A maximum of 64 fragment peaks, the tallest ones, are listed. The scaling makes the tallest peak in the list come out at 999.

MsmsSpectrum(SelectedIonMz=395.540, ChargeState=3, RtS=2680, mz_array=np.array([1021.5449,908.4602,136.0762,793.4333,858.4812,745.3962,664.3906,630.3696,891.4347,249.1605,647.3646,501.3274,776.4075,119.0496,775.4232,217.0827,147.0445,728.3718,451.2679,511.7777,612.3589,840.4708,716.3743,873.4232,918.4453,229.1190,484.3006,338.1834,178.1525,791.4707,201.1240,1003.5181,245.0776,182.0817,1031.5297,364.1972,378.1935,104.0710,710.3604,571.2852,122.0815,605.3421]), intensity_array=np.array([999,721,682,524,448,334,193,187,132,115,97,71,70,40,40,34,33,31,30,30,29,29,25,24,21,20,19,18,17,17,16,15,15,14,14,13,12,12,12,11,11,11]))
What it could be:
- YLDEGRLRY: firm, 99%
Modifications: none | Molecular formula: C53H81N15O16 | Theoretical neutral mass: 1183.5986 Da | Bonds covered: 7 of 8 | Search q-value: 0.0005 | Residues whose order the peaks leave open: G5-R6
Identified fragments: y8+ (1021.5449), y7+ (908.4602), Y immonium (136.0762), y6+ (793.4333), y5+ (664.3906), y7-NH3+ (891.4347), a2+ (249.1605), y5-NH3+ (647.3646), y6-NH3+ (776.4075), y6-H2O+ (775.4232), DE-CO internal (217.0827), y3+ (451.2679), LD internal (229.1190), y2+ (338.1834), LD-CO internal (201.1240), DE internal (245.0776), y1+ (182.0817)

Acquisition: This sample is of Homo sapiens origin. Recorded for this sample: strain: HCT116; material: colon cancer cells. The workflow contained no protease digestion step. Tandem mass spectra were obtained on Orbitrap Fusion Lumos.